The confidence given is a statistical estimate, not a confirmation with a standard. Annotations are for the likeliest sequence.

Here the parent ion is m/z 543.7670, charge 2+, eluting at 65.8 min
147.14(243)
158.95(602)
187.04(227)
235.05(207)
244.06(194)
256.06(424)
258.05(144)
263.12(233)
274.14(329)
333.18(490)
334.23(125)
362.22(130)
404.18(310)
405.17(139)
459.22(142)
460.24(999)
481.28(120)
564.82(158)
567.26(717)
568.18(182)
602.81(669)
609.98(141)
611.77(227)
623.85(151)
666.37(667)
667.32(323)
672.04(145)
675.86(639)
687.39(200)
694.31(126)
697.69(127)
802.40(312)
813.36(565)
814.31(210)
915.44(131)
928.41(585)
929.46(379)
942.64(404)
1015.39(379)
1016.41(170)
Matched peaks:
y1	147.14
y2	333.18
y3	404.18
y4	567.26
y5	666.37
y6	813.36
y7	928.41
y8	1015.39
b3	274.14
b3-18	256.06
y4 13C	568.18
y5 13C	667.32
y6 13C	814.31
y7 13C	929.46
y8 13C	1016.41
Candidates: {"ASDFVYAWK": "99%"}
Modified residues: none
Source protein: ABC transporter, substrate-binding protein, family 5 (HMPREF0389_00804, D6GQ29)
Taxon: Filifactor alocis
Neutral mass: 1085.519 Da

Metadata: The sample was sourced from Filifactor alocis. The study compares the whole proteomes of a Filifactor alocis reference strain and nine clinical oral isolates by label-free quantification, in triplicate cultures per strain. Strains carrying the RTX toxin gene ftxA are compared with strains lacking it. Plate-grown cells (FAA, anaerobic, 3 days) suspended in PBS, digested with PreOmics iST kit; nano-LC C18 (EASY-Spray) 110 min gradient, Orbitrap Fusion DDA, HCD ion trap MS/MS; pooled reference sample for Progenesis label-free quantification. Recorded for this sample: material: cells; medium: fastidious anaerobe agar; time: 3 days; extract: tryptic digest (PreOmics iST). Proteolysis: trypsin. Data were collected with HCD fragmentation on Orbitrap Fusion. Low-resolution MS/MS; allow 0.5 m/z on fragment masses.